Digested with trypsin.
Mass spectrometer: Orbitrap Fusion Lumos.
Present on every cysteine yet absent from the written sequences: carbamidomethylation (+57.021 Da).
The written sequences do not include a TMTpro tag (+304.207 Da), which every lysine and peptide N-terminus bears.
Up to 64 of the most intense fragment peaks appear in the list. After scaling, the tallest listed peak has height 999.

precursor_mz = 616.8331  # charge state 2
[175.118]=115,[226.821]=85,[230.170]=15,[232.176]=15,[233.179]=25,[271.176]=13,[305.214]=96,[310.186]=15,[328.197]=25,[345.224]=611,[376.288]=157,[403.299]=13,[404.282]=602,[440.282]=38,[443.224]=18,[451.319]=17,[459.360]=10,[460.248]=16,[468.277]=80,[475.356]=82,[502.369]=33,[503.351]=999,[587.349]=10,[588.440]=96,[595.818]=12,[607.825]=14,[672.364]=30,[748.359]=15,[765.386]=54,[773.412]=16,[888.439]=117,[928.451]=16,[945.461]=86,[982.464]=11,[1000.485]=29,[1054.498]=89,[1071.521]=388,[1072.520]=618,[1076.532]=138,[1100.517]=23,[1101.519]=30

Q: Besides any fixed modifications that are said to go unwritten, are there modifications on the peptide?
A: None.

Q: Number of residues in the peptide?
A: It contains 8 residues.

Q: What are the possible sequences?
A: YFGTDGIR
Match probability: 0.99
Alternative assignments: none in contention

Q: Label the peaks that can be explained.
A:
- y1, 175.118
- y2-NH3, 271.176
- tag ion, 305.214
- y3-NH3, 328.197
- y3, 345.224
- a1, 440.282
- y4-NH3, 443.224
- y4, 460.248
- b1, 468.277
- a2, 587.349
- precursor-H2O²⁺, 607.825
- b3, 672.364
- y7-NH3, 748.359
- y7, 765.386
- b4, 773.412
- b5, 888.439
- b6, 945.461

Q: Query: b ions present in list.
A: b1, b3, b4, b5 and b6.

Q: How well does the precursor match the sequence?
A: The error is -0.4 ppm, given a calculated m/z of 616.8334.

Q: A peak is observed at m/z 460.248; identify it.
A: m/z: 460.248 | Ion: y4 | Description: the last 4 residues (DGIR), charge 1+

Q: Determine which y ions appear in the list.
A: y1, y3, y4 and y7.